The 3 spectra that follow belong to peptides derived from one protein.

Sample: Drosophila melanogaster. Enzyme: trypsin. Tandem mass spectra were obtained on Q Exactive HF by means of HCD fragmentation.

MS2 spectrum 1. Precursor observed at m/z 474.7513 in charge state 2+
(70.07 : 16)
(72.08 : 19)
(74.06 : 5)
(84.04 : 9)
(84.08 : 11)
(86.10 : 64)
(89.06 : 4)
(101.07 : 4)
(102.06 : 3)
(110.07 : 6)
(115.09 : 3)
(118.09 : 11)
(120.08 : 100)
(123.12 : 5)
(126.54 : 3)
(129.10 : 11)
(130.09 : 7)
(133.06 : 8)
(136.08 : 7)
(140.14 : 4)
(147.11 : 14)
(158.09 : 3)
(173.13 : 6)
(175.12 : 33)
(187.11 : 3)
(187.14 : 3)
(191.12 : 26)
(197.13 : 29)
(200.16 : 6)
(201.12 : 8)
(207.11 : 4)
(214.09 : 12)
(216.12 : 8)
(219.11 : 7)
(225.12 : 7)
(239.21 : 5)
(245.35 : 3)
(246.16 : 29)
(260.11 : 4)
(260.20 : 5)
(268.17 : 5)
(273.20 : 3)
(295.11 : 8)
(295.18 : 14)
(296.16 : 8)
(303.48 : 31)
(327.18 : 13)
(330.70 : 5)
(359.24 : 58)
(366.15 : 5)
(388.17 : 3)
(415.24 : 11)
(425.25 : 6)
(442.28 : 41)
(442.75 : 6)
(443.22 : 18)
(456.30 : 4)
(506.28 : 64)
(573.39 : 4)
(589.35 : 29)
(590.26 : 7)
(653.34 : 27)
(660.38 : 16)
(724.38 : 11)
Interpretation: [Gln->pyro-Glu]-QLAFM[Oxidation]LAR
Probability: 0.99
Competing matches: nothing close
Peaks accounted for: 120.08 -> immonium F, 506.28 -> y4+, 86.10 -> immonium L/I, 359.24 -> y3+, 442.28 -> y4-CH4SO+, 175.12 -> y1+, 246.16 -> y2+, 589.35 -> y5-CH4SO+, 197.13 -> a2+, 653.34 -> y5+, 191.12 -> internal AF-CO, 443.22 -> b4+, 660.38 -> y6-CH4SO+, 295.18 -> y5-CH4SO++, 327.18 -> y5++, 724.38 -> y6+, 84.04 -> a1+, 296.16 -> b3+, 295.11 -> internal FM[Oxidation], 219.11 -> internal AF, 225.12 -> b2+, 590.26 -> b5+, 442.75 -> precursor-CH4SO++, 366.15 -> internal AFM[Oxidation], 268.17 -> a3+, 101.07 -> immonium Q, 207.11 -> b2-H2O+, 158.09 -> y1-NH3+

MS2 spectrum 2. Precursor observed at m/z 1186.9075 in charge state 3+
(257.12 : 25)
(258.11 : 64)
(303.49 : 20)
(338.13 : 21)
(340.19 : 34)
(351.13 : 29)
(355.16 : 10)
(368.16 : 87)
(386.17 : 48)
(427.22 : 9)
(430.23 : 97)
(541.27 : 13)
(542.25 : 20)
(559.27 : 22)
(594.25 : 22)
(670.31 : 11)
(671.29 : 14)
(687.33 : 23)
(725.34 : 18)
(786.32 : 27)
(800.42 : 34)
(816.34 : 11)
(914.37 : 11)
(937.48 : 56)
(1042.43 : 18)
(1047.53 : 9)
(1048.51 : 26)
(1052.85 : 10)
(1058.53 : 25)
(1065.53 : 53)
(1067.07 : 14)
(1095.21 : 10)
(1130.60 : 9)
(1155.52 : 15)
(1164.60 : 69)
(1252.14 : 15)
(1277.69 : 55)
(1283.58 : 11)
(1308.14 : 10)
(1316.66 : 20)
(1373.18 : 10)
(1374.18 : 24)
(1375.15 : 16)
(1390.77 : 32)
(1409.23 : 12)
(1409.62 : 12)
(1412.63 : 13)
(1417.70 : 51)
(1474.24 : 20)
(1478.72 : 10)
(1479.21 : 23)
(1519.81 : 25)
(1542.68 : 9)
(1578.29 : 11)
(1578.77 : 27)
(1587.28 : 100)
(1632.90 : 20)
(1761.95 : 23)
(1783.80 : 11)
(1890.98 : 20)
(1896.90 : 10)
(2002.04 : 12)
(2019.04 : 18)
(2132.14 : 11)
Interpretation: EQQPELSDEDQQLQEELELLVQHLQEPDAK
Probability: 0.99
Competing matches: nothing close
Peaks accounted for: 1587.28 -> y27++, 430.23 -> y4+, 368.16 -> b3-H2O+, 1164.60 -> y10+, 258.11 -> b2+, 937.48 -> y8+, 1277.69 -> y11+, 1065.53 -> y9+, 1417.70 -> y24++, 386.17 -> b3+, 340.19 -> internal PEL, 800.42 -> y7+, 1390.77 -> y12+, 1578.77 -> y27-NH3++, 1048.51 -> y9-NH3+, 1058.53 -> y27+++, 1519.81 -> y13+, 257.12 -> internal QQ, 1374.18 -> y23++, 687.33 -> y6+, 1761.95 -> y15+, 559.27 -> y5+, 594.25 -> b5-H2O+, 1632.90 -> y14+, 1316.66 -> y22++, 1890.98 -> y16+, 542.25 -> y5-NH3+, 1474.24 -> y25++, 2019.04 -> y17+, 725.34 -> b6+, 1252.14 -> y21++, 671.29 -> internal PELSDE, 541.27 -> y5-H2O+, 670.31 -> y6-NH3+, 2132.14 -> y18+, 1578.29 -> y27-H2O++, 1308.14 -> y22-NH3++, 355.16 -> internal QPE, 427.22 -> internal PELS, 1130.60 -> y19++, 1047.53 -> y9-H2O+

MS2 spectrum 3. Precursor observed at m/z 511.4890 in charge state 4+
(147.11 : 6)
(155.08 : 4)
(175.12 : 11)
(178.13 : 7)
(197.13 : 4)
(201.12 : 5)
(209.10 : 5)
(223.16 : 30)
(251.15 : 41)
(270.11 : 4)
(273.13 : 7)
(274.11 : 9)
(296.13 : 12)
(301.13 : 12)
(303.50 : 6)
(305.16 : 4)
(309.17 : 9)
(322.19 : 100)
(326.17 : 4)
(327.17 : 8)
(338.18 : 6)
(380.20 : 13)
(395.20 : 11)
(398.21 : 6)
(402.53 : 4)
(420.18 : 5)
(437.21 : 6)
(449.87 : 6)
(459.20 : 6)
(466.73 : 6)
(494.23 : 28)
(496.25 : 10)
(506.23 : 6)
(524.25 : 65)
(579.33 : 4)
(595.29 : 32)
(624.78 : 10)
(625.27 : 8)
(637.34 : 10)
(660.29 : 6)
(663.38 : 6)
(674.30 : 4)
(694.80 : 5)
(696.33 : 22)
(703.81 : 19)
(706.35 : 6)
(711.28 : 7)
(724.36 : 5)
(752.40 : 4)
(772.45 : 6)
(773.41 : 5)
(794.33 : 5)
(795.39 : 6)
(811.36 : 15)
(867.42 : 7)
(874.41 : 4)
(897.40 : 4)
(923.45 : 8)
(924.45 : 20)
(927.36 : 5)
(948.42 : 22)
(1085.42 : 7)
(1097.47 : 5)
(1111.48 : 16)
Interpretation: HLSGEISAHYHDTTGDFR
Probability: 0.99
Competing matches: nothing close
Peaks accounted for: 322.19 -> y2+, 524.25 -> b5+, 251.15 -> b2+, 595.29 -> y5+, 223.16 -> a2+, 494.23 -> y4+, 948.42 -> y8+, 696.33 -> y6+, 703.81 -> y12++, 1111.48 -> y9+, 811.36 -> y7+, 301.13 -> internal HY, 296.13 -> internal SAH, 395.20 -> b4+, 175.12 -> y1+, 624.78 -> y10++, 637.34 -> b6+, 496.25 -> a5+, 274.11 -> internal SGE, 273.13 -> internal HY-CO, 437.21 -> y3+, 398.21 -> b8++, 706.35 -> b7-H2O+, 449.87 -> b12+++, 466.73 -> b9++, 506.23 -> b5-H2O+, 660.29 -> y11++, 338.18 -> b3+, 795.39 -> b8+, 459.20 -> internal SAHY, 694.80 -> y12-H2O++, 209.10 -> internal AH, 724.36 -> b7+, 201.12 -> internal LS, 794.33 -> y7-NH3+, 305.16 -> y2-NH3+, 674.30 -> b12++

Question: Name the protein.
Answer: 26S proteasome non-ATPase regulatory subunit 2 (Rpn1, Q9VW54).

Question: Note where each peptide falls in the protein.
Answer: EQQPELSDEDQQLQEELELLVQHLQEPDAK (38-67), HLSGEISAHYHDTTGDFR (160-177), QLAFMLAR (289-296).

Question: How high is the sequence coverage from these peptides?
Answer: Sequence coverage: 56/919 residues, 6%.